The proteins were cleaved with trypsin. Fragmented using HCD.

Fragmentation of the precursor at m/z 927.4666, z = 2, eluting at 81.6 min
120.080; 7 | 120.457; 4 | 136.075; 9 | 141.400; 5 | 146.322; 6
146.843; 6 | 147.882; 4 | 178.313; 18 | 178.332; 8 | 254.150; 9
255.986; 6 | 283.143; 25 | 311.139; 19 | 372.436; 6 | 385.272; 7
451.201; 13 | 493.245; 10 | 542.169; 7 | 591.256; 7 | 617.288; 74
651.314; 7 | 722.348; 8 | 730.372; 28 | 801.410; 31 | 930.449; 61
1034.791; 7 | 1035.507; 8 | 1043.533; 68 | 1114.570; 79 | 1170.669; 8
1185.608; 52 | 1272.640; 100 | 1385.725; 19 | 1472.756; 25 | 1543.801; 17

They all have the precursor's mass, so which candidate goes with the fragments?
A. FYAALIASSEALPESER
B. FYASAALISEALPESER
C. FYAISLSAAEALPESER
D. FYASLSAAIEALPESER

Pick D, FYASLSAAIEALPESER.

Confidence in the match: almost certain, 99%
Matched peaks: y5 617.288, y6 +L 730.372, y7 +A 801.410, y8 +E 930.449, y9 +I 1043.533, y10 +A 1114.570, y11 +A 1185.608, y12 +S 1272.640, y13 +L 1385.725, y14 +S 1472.756, y15 +A 1543.801, b2 +FY 311.139, b4-H2O 451.201, b6-H2O 651.314, b7-H2O 722.348, b10-H2O 1035.507, a2 283.143, immonium F 120.080, immonium Y 136.075